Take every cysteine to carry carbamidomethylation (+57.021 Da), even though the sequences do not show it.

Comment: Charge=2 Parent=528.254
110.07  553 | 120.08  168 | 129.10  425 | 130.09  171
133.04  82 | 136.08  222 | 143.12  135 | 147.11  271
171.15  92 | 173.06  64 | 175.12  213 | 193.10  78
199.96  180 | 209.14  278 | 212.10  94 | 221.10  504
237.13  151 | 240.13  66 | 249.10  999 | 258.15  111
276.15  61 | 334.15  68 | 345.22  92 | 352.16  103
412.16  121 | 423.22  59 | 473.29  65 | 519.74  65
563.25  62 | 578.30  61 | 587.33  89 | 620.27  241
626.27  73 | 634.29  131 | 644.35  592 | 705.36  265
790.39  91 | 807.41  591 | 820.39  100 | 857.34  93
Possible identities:
1. (-17.03)-QHYGNQGIR | very high, 99%
Formula: C45H66N16O14
Theoretical neutral mass: 1054.4944 Da
Matched intensity: 53%
Backbone bonds with an ion: 6 of 8
Precursor neutral mass: 1054.493 Da
Annotated peaks:
- 175.12: y1
- 345.22: y3
- 473.29: y4
- 587.33: y5
- 644.35: y6
- 807.41: y7
- 249.10: b2
- 412.16: b3
- 790.39: y7-NH3
- 221.10: a2
- 519.74: parent-NH3++
- 110.07: imm(H)
- 136.08: imm(Y)

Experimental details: Species of origin: Tenebrio molitor. The sample: material: ovary; time: 1 days post-eclosion. Proteolysis: trypsin. Spectra from Q Exactive HF, fragmentation method HCD.